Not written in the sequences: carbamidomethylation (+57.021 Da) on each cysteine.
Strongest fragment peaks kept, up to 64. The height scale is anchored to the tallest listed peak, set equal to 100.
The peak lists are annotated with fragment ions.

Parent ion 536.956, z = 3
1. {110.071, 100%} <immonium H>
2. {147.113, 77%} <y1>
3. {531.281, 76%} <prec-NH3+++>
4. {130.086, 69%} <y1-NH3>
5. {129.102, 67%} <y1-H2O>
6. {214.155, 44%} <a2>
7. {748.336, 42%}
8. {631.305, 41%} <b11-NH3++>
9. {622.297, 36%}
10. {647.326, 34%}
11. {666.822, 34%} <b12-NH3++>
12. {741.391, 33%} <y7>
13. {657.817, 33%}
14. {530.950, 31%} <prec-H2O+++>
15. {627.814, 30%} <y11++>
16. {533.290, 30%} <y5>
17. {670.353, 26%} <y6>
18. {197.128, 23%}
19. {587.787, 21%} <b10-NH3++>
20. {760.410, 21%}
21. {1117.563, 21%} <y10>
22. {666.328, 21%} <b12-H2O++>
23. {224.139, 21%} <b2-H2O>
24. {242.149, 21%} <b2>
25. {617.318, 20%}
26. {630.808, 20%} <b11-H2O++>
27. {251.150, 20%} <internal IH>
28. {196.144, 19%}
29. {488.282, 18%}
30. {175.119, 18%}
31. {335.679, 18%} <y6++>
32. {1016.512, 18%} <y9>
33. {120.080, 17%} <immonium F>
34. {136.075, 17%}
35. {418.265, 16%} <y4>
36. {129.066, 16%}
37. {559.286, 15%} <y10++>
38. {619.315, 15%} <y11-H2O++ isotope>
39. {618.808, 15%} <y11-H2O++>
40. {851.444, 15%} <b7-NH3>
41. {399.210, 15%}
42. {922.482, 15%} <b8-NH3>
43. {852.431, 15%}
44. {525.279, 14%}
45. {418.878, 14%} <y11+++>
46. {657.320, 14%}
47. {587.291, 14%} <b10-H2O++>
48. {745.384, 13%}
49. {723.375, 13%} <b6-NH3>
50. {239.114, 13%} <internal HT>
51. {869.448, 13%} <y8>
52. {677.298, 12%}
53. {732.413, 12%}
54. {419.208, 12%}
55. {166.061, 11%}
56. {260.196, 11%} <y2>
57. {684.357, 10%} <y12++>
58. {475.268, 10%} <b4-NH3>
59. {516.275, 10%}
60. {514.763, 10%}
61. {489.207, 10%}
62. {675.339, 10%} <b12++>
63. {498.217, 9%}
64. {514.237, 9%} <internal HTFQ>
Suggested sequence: QLIHTFQAHDSAIK
Posterior probability: 99%
Molecular formula: C72H113N21O21 | Explained intensity: 70% | Backbone bonds with an ion: 11 of 13 | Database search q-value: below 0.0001 | Precursor neutral mass: 1607.846 Da | Order taken from the database: Q1-L2, S11-A12

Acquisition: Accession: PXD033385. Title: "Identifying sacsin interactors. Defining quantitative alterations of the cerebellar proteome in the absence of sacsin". Species listed for the study: Homo sapiens and Mus musculus. Sample details: strain: C57BL/6; material: cerebellum; genotype: wild type; extract: whole tissue lysate (8 M urea); method: Orbitrap Exploris 480. Proteins were proteolysed with trypsin. How were the ions fragmented? By HCD.